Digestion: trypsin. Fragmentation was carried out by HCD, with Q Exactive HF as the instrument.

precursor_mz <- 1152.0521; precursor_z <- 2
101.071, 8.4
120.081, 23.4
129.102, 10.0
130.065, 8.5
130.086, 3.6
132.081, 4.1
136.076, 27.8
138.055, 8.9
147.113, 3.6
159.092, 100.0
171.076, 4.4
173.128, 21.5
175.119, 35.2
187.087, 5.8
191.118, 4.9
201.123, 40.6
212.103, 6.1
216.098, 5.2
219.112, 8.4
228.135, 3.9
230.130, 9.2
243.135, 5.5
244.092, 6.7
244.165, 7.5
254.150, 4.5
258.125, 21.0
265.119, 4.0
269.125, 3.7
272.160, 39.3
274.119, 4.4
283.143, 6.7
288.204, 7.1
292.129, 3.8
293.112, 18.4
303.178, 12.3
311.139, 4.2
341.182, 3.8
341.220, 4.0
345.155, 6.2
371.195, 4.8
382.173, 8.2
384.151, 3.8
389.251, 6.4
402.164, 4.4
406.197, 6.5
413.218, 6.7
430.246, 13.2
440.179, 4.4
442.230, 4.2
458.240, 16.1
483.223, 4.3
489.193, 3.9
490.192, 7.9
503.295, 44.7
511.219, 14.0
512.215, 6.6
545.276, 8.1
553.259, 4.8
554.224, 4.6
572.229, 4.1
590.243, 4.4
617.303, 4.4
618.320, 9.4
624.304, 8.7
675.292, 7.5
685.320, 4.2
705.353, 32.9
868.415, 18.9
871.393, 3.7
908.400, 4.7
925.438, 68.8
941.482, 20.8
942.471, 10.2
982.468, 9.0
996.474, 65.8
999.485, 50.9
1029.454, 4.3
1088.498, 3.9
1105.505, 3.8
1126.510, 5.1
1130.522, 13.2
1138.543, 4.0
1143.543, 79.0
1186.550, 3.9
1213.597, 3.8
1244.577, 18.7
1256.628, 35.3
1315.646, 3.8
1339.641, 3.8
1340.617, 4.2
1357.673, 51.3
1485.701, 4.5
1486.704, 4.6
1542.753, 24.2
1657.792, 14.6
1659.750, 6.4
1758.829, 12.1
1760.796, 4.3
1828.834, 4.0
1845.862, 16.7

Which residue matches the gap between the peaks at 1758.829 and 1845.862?
The spacing of 87.033 matches serine (S), whose residue mass is 87.032.

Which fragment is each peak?
imm. Q: 101.071
imm. F: 120.081
imm. Y: 136.076
imm. W: 159.092
a2: 173.128
y1: 175.119
int FA-CO: 191.118
b2: 201.123
int NT: 216.098
int FA: 219.112
int AW-CO: 230.130
a3: 244.165
b3-H2O: 254.150
int AW: 258.125
b3: 272.160
int WS: 274.119
y2: 288.204
int AGY: 292.129
int AWS: 345.155
y3: 389.251
int TDGQ: 402.164
a4: 430.246
b4: 458.240
int WSTD: 490.192
y4: 503.295
b5: 545.276
y5: 618.320
y6: 705.353
y7: 868.415
y8: 925.438
y9: 996.474
b10-H2O: 1029.454
y10-NH3: 1126.510
y10: 1143.543
y11: 1256.628
y12: 1357.673
y14: 1542.753
y15: 1657.792
y16: 1758.829
y17-NH3: 1828.834
y17: 1845.862

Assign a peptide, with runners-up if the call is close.
SLAWSTDGQTLFAGYSDNTIR (99%)

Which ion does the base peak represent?
The peak at m/z 159.092 is the ion imm. W, which here means the immonium ion of tryptophan.

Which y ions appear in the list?
y1, y2, y3, y4, y5, y6, y7, y8, y9, y10, y11, y12, y14, y15, y16 and y17.

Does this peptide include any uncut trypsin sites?
No missed cleavages.